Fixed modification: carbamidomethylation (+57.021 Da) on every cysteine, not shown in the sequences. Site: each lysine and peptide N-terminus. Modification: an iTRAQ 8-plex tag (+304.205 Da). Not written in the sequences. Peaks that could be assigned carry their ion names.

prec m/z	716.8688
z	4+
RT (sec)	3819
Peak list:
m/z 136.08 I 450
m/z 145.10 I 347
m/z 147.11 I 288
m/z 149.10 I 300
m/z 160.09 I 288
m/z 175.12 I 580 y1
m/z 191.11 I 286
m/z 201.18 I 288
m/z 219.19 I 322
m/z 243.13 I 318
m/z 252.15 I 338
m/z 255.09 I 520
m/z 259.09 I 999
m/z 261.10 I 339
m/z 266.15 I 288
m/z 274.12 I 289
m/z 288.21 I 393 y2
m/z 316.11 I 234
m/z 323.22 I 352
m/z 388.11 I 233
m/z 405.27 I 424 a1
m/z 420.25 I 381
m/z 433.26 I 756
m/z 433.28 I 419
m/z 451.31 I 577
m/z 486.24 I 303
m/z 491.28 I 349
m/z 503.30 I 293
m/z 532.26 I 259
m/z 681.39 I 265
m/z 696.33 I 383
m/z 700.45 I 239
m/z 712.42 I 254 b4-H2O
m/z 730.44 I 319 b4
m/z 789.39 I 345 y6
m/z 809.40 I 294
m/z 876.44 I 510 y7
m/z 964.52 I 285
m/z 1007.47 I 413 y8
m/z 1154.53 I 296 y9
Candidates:
* QPLSPPALSDDLATFMSWADEIR (90%)
Calculated mass: 2863.4369 Da
Bond coverage: 7 of 22
Order not shown by the fragments: Q1-S4, P5-T14, W18-E21

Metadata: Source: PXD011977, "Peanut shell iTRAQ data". organism=Arachis hypogaea. Experimental condition: run type: fraction series; material: shell; extract: high-pH reversed-phase peptide fraction; itraq channels: mixed treatment conditions. Proteolysis was carried out with trypsin. Spectrometer: TripleTOF 5600.